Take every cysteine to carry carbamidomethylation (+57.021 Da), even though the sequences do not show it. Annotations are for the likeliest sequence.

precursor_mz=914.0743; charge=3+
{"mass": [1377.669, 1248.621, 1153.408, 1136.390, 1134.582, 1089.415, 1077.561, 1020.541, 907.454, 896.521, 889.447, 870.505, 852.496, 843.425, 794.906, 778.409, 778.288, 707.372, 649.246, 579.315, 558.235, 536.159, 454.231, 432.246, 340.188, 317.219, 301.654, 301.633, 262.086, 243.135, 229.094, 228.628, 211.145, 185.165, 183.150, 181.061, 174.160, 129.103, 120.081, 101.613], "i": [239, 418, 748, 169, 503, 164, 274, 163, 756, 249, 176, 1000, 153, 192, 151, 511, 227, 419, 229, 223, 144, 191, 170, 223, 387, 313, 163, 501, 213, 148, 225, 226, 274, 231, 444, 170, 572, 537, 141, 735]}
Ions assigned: 120.081 is F immonium; 129.103 is y(1)-H2O; 183.150 is int(PL-CO); 211.145 is int(PL); 229.094 is int(GGN); 243.135 is int(IE); 262.086 is b(2); 317.219 is y(3); 340.188 is int(PLE); 432.246 is y(4); 454.231 is y(9)^2; 536.159 is b(4); 579.315 is y(5); 649.246 is b(5); 707.372 is y(7); 778.288 is b(6); 778.409 is y(8); 889.447 is y(9)-H2O; 907.454 is y(9); 1020.541 is y(10); 1077.561 is y(11); 1089.415 is b(10)-CH4SO; 1134.582 is y(12); 1136.390 is b(10)-NH3; 1153.408 is b(10); 1248.621 is y(13); 1377.669 is y(14)
Top hit: NM[+15.9949]NCIEM[+15.9949]GGNPLENGGIEAGAFDGLK - secure
Mods: oxidation on M2 and oxidation on M7 | Chemical formula: C112H178N32O42S3 | Monoisotopic mass: 2739.1939 Da | Mass error: +2.6 ppm | Share of listed intensity explained: 65% | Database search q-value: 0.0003

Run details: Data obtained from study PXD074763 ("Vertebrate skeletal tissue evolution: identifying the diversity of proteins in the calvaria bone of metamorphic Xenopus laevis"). The material is from Xenopus laevis. The sample: material: calvaria bone (frontoparietal); time: stage NF60 (metamorphic tadpole). The digest was prepared with trypsin. Spectra were recorded on Q Exactive HF-X using HCD fragmentation.